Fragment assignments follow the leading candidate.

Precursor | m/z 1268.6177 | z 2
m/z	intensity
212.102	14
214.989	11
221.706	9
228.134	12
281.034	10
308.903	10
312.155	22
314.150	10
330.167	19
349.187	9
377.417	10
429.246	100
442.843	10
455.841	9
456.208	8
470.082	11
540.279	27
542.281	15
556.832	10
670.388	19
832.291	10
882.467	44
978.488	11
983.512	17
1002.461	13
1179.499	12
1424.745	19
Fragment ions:
m/z 212.10: internal PN
m/z 228.13: internal LN
m/z 312.16: b3-H2O
m/z 330.17: b3
m/z 429.25: y4
m/z 540.28: y5-NH3
m/z 542.28: internal PETLT
m/z 670.39: y6
m/z 882.47: y8
m/z 983.51: y9
Likeliest peptide: ELSMLNYFDPETLTPDIQPNAK [60%]

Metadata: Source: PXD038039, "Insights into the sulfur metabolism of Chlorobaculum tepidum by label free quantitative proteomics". The biological source of the sample is Chlorobaculum tepidum TLS. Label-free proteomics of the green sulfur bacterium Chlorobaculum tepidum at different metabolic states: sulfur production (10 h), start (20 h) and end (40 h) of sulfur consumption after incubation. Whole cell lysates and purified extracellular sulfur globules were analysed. Conditions of this sample: material: whole cell lysate; time: 40 hours post incubation. Enzymatic digestion was performed using trypsin. Fragmentation was done with HCD.